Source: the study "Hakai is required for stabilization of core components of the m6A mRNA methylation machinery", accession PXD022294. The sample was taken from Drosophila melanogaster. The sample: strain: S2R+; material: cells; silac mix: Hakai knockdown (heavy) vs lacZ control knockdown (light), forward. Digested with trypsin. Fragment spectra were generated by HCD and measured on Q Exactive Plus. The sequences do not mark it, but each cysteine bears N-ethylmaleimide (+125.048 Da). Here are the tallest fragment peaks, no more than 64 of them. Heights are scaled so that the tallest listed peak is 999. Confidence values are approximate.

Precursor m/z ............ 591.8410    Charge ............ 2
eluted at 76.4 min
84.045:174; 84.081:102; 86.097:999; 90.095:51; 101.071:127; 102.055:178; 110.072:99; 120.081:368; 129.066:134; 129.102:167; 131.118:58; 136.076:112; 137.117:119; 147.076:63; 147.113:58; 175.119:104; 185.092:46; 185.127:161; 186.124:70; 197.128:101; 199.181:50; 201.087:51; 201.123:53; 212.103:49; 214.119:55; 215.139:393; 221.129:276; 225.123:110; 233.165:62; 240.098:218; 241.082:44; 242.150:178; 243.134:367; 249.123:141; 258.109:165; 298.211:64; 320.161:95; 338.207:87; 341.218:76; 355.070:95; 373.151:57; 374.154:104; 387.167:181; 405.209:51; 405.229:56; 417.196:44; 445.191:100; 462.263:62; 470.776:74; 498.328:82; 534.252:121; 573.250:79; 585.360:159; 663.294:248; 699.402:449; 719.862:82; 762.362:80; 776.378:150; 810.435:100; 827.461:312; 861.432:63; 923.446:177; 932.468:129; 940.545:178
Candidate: ELLQNSSLIR[Label:13C(6)15N(4)], probability 99%
Elemental formula: C44[13C]6H89N11[15N]4O17
Order not fixed by the main ion series: E1-L2, S7-L8
Fragment annotation: 84.045 = E-H2O immonium | 86.097 = L/I immonium | 101.071 = Q immonium | 102.055 = a1 | 185.127 = y1 | 201.123 = int. SL | 215.139 = a2 | 225.123 = b2-H2O | 242.150 = int. LQ | 243.134 = b2 | 298.211 = y2 | 338.207 = b3-H2O | 405.229 = y7-H2O++ | 462.263 = y8-NH3++ | 470.776 = y8++ | 498.328 = y4 | 585.360 = y5 | 699.402 = y6 | 810.435 = y7-NH3 | 827.461 = y7 | 940.545 = y8